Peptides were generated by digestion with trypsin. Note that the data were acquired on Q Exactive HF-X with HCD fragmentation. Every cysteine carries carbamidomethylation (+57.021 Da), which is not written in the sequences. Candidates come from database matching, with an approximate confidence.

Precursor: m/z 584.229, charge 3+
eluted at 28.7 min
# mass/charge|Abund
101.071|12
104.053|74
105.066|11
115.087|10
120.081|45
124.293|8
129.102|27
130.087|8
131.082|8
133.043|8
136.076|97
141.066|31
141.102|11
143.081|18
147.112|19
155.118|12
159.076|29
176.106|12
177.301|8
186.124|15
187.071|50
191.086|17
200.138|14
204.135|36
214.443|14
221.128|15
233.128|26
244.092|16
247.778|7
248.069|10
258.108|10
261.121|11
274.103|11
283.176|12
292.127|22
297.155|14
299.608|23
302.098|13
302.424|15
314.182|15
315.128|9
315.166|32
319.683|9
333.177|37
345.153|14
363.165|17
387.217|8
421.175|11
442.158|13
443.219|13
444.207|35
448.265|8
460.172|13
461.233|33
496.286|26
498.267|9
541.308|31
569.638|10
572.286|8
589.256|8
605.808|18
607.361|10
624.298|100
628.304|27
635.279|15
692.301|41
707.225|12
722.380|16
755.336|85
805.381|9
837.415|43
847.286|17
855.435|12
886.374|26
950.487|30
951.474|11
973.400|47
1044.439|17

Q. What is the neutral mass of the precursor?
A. Result 1749.665 Da; calc: (m/z − 1.00728) × 3.

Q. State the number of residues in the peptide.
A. Number of residues: 16.

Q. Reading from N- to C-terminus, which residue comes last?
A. Residue: lysine (K).

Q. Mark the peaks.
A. 147.112 y1; 204.135 y2; 333.177 y3; 461.233 y4; 624.298 y5; 755.336 y6; 886.374 y7; 973.400 y8; 1044.439 y9; 187.071 b2; 244.092 b3; 460.172 b5; 707.225 b7; 129.102 y1-H2O; 130.087 y1-NH3; 186.124 y2-H2O; 315.166 y3-H2O; 443.219 y4-H2O; 444.207 y4-NH3; 442.158 b5-H2O; 847.286 b9-H2O; 159.076 a2; 248.069 internal-SC; 258.108 internal-QE; 274.103 internal-GES; 292.127 internal-YQ; 302.098 internal-DGE; 315.128 internal-QEG; 101.071 Q immonium; 104.053 M immonium; 133.043 C(cam) immonium; 136.076 Y immonium

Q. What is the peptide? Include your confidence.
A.
- ADGESCSASMMYQEGK 0.99

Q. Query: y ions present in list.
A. y1, y2, y3, y4, y5, y6, y7, y8 and y9.

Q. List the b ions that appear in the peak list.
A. b2, b3, b5 and b7.

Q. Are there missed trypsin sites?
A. None.